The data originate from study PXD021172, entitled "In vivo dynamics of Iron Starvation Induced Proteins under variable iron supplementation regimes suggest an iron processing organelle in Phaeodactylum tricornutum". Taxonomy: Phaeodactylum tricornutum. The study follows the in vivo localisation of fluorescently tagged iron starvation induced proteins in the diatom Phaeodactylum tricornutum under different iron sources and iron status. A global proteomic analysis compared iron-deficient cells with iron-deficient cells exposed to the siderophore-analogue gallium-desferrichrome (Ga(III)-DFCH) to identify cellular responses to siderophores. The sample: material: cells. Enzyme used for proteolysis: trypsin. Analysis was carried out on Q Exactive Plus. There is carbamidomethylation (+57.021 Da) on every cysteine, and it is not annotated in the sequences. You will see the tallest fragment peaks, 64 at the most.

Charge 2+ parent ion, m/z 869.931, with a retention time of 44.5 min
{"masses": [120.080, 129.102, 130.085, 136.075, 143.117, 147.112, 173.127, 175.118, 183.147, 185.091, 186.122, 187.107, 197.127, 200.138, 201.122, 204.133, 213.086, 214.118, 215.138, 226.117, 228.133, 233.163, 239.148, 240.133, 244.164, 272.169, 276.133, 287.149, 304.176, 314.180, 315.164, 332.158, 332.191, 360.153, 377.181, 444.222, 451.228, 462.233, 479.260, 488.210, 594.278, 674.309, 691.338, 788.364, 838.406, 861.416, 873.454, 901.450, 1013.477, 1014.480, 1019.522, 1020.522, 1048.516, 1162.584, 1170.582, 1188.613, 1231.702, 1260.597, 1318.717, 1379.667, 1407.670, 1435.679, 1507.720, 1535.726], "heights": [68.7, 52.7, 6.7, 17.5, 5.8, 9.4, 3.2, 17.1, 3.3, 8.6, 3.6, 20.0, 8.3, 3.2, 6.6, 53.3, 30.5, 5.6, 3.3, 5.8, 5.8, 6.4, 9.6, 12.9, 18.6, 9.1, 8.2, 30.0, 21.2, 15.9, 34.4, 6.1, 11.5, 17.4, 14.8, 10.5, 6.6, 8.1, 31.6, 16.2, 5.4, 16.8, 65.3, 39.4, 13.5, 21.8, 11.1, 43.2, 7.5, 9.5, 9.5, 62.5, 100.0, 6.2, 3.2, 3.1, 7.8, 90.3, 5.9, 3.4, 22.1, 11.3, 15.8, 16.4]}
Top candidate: unidentified
Precursor neutral mass: 1737.847 Da